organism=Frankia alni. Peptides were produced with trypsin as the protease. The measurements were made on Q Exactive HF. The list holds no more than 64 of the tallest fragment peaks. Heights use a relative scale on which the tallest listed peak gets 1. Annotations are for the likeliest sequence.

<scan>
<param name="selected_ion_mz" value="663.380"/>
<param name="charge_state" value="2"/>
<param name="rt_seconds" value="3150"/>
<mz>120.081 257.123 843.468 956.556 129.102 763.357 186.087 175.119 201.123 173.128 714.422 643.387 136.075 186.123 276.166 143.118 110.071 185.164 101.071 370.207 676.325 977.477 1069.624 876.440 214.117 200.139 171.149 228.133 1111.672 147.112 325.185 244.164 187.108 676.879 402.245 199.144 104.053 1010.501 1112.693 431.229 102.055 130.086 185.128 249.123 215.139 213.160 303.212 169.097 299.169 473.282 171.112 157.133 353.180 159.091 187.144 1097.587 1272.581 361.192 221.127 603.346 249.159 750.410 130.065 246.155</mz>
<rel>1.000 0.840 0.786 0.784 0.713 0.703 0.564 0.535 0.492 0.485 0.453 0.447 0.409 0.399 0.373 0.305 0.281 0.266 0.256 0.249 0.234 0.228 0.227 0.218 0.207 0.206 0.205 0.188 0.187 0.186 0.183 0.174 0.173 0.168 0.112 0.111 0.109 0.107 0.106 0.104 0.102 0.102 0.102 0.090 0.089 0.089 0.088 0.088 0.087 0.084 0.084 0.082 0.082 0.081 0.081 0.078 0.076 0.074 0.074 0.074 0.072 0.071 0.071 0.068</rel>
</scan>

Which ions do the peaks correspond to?
y1+ = 175.119; y2+ = 246.155; y4+ = 402.245; y5+ = 473.282; y7+ = 643.387; y8+ = 714.422; y9+ = 843.468; y10+ = 956.556; y11+ = 1069.624; b2+ = 186.087; b3+ = 257.123; b4+ = 370.207; b4-NH3+ = 353.180; AGV internal = 228.133; NAL internal = 299.169; imm E = 102.055

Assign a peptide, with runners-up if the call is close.
ANALLEAGLAGVAR (confidence 0.99)